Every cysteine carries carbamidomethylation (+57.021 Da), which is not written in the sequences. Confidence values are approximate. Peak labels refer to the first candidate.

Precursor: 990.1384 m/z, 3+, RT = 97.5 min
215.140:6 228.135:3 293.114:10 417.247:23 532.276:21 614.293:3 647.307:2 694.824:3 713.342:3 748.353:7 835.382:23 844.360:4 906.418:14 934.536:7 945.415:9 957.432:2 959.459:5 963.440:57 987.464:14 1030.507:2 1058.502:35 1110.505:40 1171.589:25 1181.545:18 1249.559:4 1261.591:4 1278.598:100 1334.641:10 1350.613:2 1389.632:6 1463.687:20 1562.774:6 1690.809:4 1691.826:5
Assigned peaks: {"1278.598": "y12", "963.440": "y9", "1110.505": "y10", "1058.502": "b9", "1171.589": "b10", "417.247": "y3", "835.382": "y7", "532.276": "y4", "1463.687": "b12", "1181.545": "y11", "987.464": "b8", "906.418": "y8", "1334.641": "b11", "293.114": "int YE", "945.415": "y9-18", "748.353": "y6", "215.140": "b2", "1389.632": "y13-17", "1562.774": "b13", "1691.826": "b14 13C", "1690.809": "b14", "1261.591": "y12-17", "694.824": "y13-18^2", "228.135": "int VQ", "1030.507": "a9", "647.307": "y5"}
Best candidate: ITMEDFLHAIYEVQPAFGASTDDLER - near certain, 99%
PTMs: none; Molecular formula: C132H198N32O44S; Error: -0.9 ppm; Cleavages seen: 17 of 25; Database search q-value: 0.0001

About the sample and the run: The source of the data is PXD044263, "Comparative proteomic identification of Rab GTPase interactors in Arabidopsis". Sample: Arabidopsis thaliana. Sample details: strain: Col-0; material: roots; treatment: naphthyl acetic acid; dose: 5 µM; time: 3 days after treatment (17 days growth); medium: 0.3x Murashige and Skoog, 1% sucrose, liquid; extract: anti-GFP co-immunoprecipitation of crosslinked microsomes. Proteolytic enzyme: trypsin. Spectra from Q Exactive.